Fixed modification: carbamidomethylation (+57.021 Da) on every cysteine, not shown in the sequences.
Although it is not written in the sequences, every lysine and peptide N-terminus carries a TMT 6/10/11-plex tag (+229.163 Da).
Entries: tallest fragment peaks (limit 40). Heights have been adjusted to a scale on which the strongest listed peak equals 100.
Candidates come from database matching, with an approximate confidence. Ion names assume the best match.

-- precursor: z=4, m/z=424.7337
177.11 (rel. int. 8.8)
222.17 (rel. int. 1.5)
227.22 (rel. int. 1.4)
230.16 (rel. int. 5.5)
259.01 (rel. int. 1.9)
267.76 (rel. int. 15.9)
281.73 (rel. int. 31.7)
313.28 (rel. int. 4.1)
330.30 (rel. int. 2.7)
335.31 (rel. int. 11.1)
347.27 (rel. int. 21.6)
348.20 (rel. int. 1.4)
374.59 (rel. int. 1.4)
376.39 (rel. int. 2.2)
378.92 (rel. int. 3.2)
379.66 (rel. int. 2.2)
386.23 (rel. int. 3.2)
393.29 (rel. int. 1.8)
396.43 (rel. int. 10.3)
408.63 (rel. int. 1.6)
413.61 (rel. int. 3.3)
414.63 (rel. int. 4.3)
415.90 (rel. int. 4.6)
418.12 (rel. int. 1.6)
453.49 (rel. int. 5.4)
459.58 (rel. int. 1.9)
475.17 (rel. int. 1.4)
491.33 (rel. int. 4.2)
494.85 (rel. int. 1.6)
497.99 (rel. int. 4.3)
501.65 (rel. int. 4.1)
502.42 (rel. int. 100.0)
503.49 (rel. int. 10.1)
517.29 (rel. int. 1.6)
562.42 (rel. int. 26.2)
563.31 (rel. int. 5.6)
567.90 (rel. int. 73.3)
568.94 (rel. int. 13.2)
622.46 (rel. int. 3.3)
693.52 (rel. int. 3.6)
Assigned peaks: y1 +K at 376.39, y2 +N(+0.98) at 491.33, y3 +A at 562.42, y3(2+) at 281.73, y4 +M at 693.52, y4(2+) at 347.27, y7(2+) +SLT at 497.99, b7(2+) at 502.42, b8(2+) +M at 567.90, y3 13C at 563.31
Proposed peptide: HSFTSLTMAN(+0.98)K, probability 98%
Modified residues: deamidation on N10
Mass error: -0.6 ppm
Intensity explained: 67%
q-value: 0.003
Protein match: E3 ubiquitin-protein ligase SH3RF1 (SH3RF1, Q7Z6J0)
Neutral mass: 1694.906 Da
Stretches of unproven order: H1-T4, S5-T7

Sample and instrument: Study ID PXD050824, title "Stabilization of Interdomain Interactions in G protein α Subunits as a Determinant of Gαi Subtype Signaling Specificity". Biological source: Homo sapiens. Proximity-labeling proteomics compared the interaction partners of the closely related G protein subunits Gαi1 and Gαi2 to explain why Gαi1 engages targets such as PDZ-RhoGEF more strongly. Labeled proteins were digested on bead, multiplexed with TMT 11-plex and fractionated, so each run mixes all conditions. Enzyme used for proteolysis: trypsin. Instrument and fragmentation method: Orbitrap Fusion, CID. Fragment m/z values are accurate only to about 0.5.